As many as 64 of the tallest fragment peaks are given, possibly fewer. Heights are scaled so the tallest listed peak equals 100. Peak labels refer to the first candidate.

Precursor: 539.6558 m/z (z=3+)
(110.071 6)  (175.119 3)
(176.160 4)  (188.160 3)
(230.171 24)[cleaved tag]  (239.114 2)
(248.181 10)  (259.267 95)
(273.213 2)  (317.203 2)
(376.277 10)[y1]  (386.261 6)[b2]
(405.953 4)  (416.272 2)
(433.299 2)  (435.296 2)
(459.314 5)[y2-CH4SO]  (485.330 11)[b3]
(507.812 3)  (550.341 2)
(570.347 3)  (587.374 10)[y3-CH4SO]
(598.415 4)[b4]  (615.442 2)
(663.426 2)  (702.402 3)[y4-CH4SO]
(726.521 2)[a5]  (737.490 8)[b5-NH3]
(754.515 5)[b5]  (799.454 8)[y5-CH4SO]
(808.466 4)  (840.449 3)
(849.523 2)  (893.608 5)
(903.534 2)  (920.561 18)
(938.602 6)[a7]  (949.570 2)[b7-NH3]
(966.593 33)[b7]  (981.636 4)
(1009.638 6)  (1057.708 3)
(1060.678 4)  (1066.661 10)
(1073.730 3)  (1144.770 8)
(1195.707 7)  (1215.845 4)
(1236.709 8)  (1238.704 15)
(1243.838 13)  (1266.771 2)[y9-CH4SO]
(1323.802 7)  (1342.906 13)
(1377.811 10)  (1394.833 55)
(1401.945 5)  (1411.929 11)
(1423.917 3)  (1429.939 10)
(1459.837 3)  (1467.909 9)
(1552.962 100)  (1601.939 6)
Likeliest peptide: (+229.16)-GVVLRPDQM(+15.99)K(+229.16)
How sure: 0.90
Chemical formula: C65[13C]8H127N17[15N]2O19S; Monoisotopic mass: 1615.9485 Da; Mass error: -1.8 ppm; Explained intensity: 22%; Bonds covered: 6 of 9; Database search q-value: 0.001; Protein: Pullulanase (amyX, C0SPA0); Species: Bacillus subtilis; Precursor neutral mass: 1615.946 Da

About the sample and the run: Sample species: Bacillus subtilis PY79. Conditions of this sample: strain: PY79; material: mature spores; extract: high pH reversed-phase peptide fraction; fraction: 6. Proteins were cut into peptides with trypsin. Analysis was carried out on Orbitrap Fusion.